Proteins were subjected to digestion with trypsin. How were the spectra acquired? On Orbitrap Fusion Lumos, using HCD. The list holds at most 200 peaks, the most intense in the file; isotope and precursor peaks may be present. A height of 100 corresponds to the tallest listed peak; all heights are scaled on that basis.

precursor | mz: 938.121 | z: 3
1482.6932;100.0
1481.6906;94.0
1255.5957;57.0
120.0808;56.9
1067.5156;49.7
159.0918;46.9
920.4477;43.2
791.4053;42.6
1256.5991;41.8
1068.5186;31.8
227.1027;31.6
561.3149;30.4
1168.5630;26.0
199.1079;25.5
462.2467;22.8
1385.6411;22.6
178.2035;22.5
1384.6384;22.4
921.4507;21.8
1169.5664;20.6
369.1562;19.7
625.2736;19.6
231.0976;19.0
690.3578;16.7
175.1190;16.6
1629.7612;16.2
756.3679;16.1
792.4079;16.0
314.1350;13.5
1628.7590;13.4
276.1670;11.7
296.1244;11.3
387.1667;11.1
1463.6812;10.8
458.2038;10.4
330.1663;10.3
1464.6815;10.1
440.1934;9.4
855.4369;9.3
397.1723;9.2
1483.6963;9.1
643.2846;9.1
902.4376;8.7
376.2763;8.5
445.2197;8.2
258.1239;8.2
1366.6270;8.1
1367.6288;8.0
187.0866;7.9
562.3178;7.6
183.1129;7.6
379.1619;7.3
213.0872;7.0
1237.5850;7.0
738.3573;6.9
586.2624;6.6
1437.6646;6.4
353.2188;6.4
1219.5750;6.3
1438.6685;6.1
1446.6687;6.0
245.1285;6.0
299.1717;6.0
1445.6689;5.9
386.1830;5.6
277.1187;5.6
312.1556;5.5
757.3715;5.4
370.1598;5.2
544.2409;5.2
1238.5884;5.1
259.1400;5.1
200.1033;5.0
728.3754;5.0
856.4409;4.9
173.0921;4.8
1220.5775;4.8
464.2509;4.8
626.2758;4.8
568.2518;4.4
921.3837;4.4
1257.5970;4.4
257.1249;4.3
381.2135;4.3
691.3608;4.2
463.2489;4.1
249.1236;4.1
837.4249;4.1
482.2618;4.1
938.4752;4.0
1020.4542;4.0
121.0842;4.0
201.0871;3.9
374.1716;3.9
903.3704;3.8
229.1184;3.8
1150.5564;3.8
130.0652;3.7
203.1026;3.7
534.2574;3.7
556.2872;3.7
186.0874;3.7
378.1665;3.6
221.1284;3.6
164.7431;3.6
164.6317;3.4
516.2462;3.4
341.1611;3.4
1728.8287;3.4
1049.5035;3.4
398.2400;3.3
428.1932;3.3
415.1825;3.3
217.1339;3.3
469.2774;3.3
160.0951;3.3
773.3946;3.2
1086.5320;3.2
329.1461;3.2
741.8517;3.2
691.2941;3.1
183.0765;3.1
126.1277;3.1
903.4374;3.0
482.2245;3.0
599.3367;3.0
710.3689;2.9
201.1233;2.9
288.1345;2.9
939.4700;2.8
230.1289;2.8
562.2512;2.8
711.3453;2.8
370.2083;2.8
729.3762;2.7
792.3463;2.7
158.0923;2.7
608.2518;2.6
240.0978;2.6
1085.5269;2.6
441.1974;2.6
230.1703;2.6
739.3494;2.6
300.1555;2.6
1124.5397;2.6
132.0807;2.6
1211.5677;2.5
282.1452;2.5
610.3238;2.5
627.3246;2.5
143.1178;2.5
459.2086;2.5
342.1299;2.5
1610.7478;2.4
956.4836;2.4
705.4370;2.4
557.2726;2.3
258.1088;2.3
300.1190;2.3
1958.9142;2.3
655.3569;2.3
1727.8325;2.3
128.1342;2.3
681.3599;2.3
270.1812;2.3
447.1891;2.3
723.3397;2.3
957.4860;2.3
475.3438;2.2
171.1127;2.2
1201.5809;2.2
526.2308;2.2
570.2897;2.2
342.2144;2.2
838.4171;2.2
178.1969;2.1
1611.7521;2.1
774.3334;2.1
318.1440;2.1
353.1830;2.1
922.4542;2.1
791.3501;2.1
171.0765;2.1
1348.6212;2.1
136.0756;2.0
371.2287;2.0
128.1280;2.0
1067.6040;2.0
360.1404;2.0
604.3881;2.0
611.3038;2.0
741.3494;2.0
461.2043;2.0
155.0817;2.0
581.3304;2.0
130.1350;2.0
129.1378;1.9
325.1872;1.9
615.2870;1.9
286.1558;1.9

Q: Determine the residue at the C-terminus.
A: R (arginine).

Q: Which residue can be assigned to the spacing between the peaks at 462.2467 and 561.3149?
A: They sit 99.0682 apart, and that matches valine (V) (residue mass 99.0684).

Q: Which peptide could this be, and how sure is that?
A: EAWAQGLVTEVFPESTFETEVWTR (confidence 0.99)

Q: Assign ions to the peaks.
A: 120.0808 [imm F], 121.0842 [imm F isotope], 126.1277 [reporter], 128.1280 [reporter], 128.1342 [reporter], 129.1378 [reporter], 130.1350 [reporter], 143.1178 [internal GL-CO], 158.0923 [y1-NH3], 159.0918 [imm W], 160.0951 [imm W isotope], 171.1127 [internal GL], 173.0921 [a2], 175.1190 [y1], 183.0765 [b2-H2O], 183.1129 [internal VT-H2O], 186.0874 [internal QG], 199.1079 [internal PE-CO], 200.1033 [internal AQ], 201.0871 [b2], 201.1233 [internal VT], 203.1026 [internal TE-CO], 213.0872 [internal TE-H2O], 217.1339 [internal FP-CO], 221.1284 [internal TF-CO], 227.1027 [internal PE], 229.1184 [internal EV], 230.1289 [internal AW-CO], 231.0976 [internal TE], 245.1285 [internal FP], 249.1236 [internal TF], 257.1249 [internal AQG], 258.1239 [internal AW], 259.1400 [y2-NH3], 270.1812 [internal GLV], 276.1670 [y2], 277.1187 [internal FE], 286.1558 [internal VW], 288.1345 [internal WT], 296.1244 [internal PES-H2O], 299.1717 [internal QGL], 312.1556 [internal VTE-H2O], 314.1350 [internal PES], 330.1663 [internal VTE], 342.1299 [internal ETE-H2O], 360.1404 [internal ETE], 369.1562 [b3-H2O], 370.1598 [b3-H2O isotope], 370.2083 [internal AQGL], 371.2287 [internal GLVT], 374.1716 [internal FPE], 378.1665 [internal TFE], 386.1830 [internal WAQ], 387.1667 [b3], 398.2400 [internal QGLV], 415.1825 [internal PEST], 440.1934 [b4-H2O], 441.1974 [b4-H2O isotope], 445.2197 [y3-NH3], 458.2038 [b4], 459.2086 [internal ETEV], 461.2043 [internal FPES], 462.2467 [y3], 463.2489 [y3 isotope], 516.2462 [internal TEVW], 534.2574 [y8++], 561.3149 [y4], 562.2512 [internal PESTF], 562.3178 [y4 isotope], 568.2518 [b5-H2O], 586.2624 [b5], 615.2870 [a6], 625.2736 [b6-H2O], 626.2758 [b6-H2O isotope], 643.2846 [b6], 690.3578 [y5], 691.2941 [internal PESTFE], 691.3608 [y5 isotope], 728.3754 [a7], 729.3762 [a7 isotope], 738.3573 [b7-H2O], 741.3494 [y12++], 741.8517 [y12++ isotope], 756.3679 [b7], 757.3715 [b7 isotope], 773.3946 [y6-H2O], 791.4053 [y6], 792.4079 [y6 isotope], 837.4249 [b8-H2O], 838.4171 [b8-NH3], 855.4369 [b8], 856.4409 [b8 isotope], 902.4376 [y7-H2O], 903.4374 [y7-H2O isotope], 920.4477 [y7], 921.4507 [y7 isotope], 922.4542 [y7 2nd isotope], 956.4836 [b9], 957.4860 [b9 isotope], 1049.5035 [y8-H2O], 1067.5156 [y8], 1068.5186 [y8 isotope], 1085.5269 [b10], 1086.5320 [b10 isotope], 1150.5564 [y9-H2O], 1168.5630 [y9], 1169.5664 [y9 isotope], 1237.5850 [y10-H2O], 1238.5884 [y10-H2O isotope], 1255.5957 [y10], 1256.5991 [y10 isotope], 1257.5970 [y10 2nd isotope], 1366.6270 [y11-H2O], 1367.6288 [y11-H2O isotope], 1384.6384 [y11], 1385.6411 [y11 isotope], 1463.6812 [y12-H2O], 1464.6815 [y12-H2O isotope], 1481.6906 [y12], 1482.6932 [y12 isotope], 1483.6963 [y12 2nd isotope], 1610.7478 [y13-H2O], 1611.7521 [y13-H2O isotope], 1628.7590 [y13], 1629.7612 [y13 isotope], 1727.8325 [y14], 1728.8287 [y14 isotope]